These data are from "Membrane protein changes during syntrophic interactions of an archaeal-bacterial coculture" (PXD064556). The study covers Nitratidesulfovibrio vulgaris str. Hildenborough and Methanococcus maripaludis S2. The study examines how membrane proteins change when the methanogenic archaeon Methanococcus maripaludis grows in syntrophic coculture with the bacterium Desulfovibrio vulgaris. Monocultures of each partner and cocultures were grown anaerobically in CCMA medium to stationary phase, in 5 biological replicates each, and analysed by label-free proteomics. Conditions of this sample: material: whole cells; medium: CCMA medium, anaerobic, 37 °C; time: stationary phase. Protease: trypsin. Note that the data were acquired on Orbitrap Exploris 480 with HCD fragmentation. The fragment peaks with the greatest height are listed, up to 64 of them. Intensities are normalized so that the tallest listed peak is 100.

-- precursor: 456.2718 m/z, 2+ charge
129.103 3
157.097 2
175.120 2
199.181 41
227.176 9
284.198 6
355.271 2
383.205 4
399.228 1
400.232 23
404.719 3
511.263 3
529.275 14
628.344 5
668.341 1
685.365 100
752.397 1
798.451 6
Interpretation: LIGVEPAGR
Est. probability: 99%
Elemental formula: C40H70N12O12
Theoretical neutral mass: 910.5236 Da
Error: +6.0 ppm
Matched intensity: 97%
Bond coverage: 6 of 8
Order not shown by the fragments: P6-G8
What each peak is: 129.103 (internal GV-CO); 157.097 (internal GV); 175.120 (y_1); 199.181 (a_2); 227.176 (b_2); 284.198 (b_3); 383.205 (y_4-NH3); 399.228 (internal IGVE); 400.232 (y_4); 511.263 (y_5-H2O); 529.275 (y_5); 628.344 (y_6); 668.341 (y_7-NH3); 685.365 (y_7); 798.451 (y_8)